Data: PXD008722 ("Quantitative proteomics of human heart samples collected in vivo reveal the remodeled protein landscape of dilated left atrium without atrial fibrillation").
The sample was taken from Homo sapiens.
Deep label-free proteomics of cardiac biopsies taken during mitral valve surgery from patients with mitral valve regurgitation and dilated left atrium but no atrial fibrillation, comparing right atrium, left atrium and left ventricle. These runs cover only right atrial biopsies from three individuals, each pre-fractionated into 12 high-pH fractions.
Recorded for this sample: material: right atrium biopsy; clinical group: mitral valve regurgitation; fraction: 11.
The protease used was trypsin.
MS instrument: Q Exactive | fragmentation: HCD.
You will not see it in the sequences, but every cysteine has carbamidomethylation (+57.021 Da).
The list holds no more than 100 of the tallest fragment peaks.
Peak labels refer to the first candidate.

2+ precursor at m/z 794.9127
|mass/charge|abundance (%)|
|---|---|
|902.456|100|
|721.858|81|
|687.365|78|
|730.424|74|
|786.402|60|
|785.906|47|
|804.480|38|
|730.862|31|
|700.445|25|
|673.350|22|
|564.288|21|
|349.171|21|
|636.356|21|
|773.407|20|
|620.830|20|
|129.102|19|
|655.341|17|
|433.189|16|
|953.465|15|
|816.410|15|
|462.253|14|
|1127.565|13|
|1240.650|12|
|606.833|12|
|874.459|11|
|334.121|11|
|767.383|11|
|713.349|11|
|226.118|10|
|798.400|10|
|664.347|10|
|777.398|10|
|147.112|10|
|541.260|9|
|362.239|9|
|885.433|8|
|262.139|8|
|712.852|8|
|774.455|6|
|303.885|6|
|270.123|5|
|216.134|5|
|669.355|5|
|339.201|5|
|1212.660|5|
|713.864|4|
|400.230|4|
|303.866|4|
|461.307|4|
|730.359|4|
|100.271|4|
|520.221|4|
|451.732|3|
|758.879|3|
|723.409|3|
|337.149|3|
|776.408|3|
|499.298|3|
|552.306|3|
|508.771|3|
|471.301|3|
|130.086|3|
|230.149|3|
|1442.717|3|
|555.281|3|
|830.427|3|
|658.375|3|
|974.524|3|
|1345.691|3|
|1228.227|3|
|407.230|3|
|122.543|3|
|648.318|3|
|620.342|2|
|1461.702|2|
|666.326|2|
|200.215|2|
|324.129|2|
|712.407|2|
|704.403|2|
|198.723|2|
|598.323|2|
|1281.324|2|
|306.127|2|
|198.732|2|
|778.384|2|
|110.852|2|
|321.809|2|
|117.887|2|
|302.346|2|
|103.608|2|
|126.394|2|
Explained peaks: {"147.112": "y1 +K", "262.139": "y2 +D", "349.171": "y3 +S", "462.253": "y4 +L", "687.365": "y6 +PQ", "816.410": "y7 +E", "953.465": "y8 +H", "1345.691": "y11 +RVH", "673.350": "y11++", "730.862": "y12++ +D", "400.230": "b3 +KDR", "499.298": "b4 +V", "636.356": "b5 +H", "773.407": "b6 +H", "902.456": "b7 +E", "451.732": "b7++", "1127.565": "b9 +PQ", "564.288": "b9++", "1240.650": "b10 +L", "620.830": "b10++", "664.347": "b11++ +S", "1442.717": "b12 +D", "721.858": "b12++", "129.102": "y1-H2O", "130.086": "y1-NH3", "669.355": "y6-H2O", "798.400": "y7-H2O", "226.118": "b2-H2O", "885.433": "b7-NH3", "555.281": "b9-H2O++", "655.341": "b11-H2O++", "712.852": "b12-H2O++", "713.349": "b12-NH3++", "216.134": "a2", "471.301": "a4", "874.459": "a7", "1212.660": "a10", "785.906": "parent-H2O++", "786.402": "parent-NH3++", "339.201": "internal-PQL", "541.260": "internal-PQLSD"}
Leading candidate: KDRVHHEPQLSDK, 99%
Molecular formula: C67H109N23O22
Cleavages seen: 11 of 12
Species: Homo sapiens
Stretches of unproven order: P8-Q9